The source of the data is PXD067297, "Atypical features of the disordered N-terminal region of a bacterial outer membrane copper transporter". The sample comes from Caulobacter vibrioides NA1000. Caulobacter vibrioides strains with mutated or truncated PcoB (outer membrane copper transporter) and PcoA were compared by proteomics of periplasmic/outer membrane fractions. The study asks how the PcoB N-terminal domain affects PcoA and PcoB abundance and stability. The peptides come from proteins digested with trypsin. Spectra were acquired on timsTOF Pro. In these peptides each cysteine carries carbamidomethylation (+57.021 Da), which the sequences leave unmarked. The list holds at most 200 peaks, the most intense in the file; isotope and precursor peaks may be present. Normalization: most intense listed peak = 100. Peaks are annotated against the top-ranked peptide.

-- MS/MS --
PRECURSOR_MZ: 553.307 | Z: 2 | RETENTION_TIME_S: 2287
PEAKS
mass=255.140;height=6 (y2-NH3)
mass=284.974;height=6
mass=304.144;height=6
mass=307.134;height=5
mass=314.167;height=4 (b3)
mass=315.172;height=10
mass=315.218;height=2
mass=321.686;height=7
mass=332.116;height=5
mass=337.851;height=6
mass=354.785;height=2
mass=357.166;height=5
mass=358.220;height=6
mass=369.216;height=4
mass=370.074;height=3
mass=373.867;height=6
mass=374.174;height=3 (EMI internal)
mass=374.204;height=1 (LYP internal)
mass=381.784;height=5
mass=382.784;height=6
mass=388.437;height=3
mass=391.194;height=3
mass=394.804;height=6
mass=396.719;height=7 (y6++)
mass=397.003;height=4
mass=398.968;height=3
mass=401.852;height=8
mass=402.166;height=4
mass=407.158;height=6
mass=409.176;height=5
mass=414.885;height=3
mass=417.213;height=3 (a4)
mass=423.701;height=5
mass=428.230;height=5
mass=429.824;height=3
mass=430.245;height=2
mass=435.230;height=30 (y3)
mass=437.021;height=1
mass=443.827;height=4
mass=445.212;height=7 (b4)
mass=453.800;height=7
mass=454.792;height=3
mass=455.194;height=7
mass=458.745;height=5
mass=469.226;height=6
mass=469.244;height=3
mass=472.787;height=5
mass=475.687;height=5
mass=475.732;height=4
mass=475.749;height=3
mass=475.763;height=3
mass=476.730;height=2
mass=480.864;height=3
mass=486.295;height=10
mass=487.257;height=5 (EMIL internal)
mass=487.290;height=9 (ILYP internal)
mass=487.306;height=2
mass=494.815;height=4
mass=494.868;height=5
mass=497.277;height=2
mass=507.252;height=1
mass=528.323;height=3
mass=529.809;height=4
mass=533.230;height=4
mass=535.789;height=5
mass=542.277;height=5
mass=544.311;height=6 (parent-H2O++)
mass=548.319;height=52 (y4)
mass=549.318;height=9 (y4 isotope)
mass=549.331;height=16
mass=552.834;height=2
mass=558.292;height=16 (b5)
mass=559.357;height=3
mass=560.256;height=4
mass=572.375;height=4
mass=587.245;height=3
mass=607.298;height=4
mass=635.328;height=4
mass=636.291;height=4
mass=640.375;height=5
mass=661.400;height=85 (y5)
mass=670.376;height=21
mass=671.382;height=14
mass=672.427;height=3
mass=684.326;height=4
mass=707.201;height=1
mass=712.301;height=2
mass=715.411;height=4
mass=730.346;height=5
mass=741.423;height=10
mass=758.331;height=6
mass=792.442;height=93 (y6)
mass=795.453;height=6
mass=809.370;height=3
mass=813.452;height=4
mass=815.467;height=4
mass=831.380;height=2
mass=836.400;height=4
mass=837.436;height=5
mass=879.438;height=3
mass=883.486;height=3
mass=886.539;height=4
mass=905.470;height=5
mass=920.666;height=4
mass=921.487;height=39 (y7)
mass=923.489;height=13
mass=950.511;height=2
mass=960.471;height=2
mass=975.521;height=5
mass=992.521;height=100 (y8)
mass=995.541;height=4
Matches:
1. IAEMILYPR (high)
Modified residues: none | Chemical formula: C51H84N12O13S | Share of listed intensity explained: 52% | Backbone bonds with an ion: 6 of 8 | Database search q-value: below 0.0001 | Species: Caulobacter vibrioides | Precursor neutral mass: 1104.599 Da